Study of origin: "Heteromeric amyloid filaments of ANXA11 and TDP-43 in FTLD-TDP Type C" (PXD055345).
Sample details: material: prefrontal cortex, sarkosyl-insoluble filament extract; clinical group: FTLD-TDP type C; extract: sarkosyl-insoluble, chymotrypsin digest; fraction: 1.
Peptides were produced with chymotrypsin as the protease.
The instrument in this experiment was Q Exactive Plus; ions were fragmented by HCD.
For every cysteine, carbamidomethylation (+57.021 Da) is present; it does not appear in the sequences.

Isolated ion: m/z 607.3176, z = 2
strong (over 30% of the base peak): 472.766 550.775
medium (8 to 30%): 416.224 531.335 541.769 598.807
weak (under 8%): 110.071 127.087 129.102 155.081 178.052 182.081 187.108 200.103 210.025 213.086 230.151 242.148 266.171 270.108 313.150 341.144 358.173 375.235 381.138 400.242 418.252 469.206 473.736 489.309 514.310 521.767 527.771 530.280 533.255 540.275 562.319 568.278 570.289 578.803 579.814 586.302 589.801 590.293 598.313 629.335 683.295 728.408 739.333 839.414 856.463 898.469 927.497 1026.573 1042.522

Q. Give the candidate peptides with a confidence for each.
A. GPDAQVDRSRL
Estimated probability: 0.99
Also possible: nothing close

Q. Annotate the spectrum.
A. 472.766 is y8^2; 598.807 is prec-NH3^2; 531.335 is y4; 541.769 is b10^2; 530.280 is y9^2; 728.408 is y6-NH3; 270.108 is b3; 598.313 is prec-H2O^2; 683.295 is b7; 127.087 is a2; 629.335 is y5-NH3; 856.463 is y7-NH3; 521.767 is y9-NH3^2; 341.144 is b4; 469.206 is b5; 927.497 is y8-NH3; 533.255 is b10-NH3^2; 155.081 is b2; 1042.522 is y9-NH3; 375.235 is y3; 313.150 is a4; 400.242 is internal RSR; 514.310 is y4-NH3; 570.289 is y10-NH3^2; 213.086 is internal PD; 578.803 is y10^2; 568.278 is b6; 200.103 is internal AQ; 540.275 is a6